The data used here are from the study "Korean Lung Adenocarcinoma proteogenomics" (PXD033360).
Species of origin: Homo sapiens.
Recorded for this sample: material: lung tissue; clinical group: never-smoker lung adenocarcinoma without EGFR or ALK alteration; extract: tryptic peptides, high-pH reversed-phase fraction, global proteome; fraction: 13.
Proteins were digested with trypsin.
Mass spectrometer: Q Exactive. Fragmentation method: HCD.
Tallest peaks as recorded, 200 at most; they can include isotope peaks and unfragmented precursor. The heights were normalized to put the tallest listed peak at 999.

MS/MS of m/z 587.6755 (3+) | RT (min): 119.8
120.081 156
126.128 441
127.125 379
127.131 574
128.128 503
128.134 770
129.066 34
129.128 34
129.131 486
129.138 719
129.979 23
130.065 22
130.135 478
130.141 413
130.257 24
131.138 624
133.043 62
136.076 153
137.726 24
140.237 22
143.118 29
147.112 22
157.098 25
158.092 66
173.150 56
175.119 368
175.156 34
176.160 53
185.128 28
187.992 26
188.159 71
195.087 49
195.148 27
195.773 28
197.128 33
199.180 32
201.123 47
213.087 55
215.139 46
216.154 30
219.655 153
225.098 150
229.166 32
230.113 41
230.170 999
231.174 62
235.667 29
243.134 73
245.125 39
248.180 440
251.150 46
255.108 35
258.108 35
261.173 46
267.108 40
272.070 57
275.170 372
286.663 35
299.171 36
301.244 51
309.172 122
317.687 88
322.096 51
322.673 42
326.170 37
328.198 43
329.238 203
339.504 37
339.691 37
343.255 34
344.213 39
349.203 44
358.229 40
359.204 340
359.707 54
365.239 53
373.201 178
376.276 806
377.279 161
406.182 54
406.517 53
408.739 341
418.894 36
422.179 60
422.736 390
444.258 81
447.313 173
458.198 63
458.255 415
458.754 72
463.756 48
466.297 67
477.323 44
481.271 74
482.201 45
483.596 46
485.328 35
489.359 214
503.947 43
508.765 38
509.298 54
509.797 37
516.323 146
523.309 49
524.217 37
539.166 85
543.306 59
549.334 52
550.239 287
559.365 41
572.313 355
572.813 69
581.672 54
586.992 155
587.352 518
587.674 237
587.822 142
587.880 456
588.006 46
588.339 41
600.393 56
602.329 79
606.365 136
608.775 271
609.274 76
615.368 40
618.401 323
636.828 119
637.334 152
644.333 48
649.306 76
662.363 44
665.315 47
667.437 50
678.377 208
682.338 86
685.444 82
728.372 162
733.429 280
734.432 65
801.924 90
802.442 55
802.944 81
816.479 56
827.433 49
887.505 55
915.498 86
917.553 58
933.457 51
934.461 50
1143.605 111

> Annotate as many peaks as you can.
376.276 y1 +K[+229.1629], 489.359 y2 +I, 618.401 y3 +E, 733.429 y4 +D, 917.553 y6 +AL, 309.172 b3²⁺ +[+229.1629]-RAC[+57.0215], 373.201 b4²⁺ +Q, 422.736 b5²⁺ +V, 915.498 b6 +A, 458.255 b6²⁺, 1143.605 b8 +LD, 572.313 b8²⁺, 636.828 b9²⁺ +E, 600.393 y3-H2O, 728.372 b4-NH3, 827.433 b5-NH3, 887.505 a6, 581.672 p-H2O³⁺, 587.674 p³⁺, 299.171 int(QVA), 133.043 immonium C(cam), 230.170 intact tag, 126.128 reporter ion, 127.125 reporter ion, 127.131 reporter ion, 128.128 reporter ion, 128.134 reporter ion, 129.128 reporter ion, 129.131 reporter ion, 129.138 reporter ion, 130.135 reporter ion, 130.141 reporter ion, 131.138 reporter ion, 231.174 intact tag 13C, 377.279 y1 13C, 458.754 b6²⁺ 13C, 572.813 b8²⁺ 13C, 588.006 p³⁺ 13C, 588.339 p³⁺ 13C2, 637.334 b9²⁺ 13C, 734.432 y4 13C

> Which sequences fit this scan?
{"[+229.1629]-RAC[+57.0215]QVALDEIK[+229.1629]": 0.99}

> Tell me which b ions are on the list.
b3, b4, b5, b6, b8 and b9.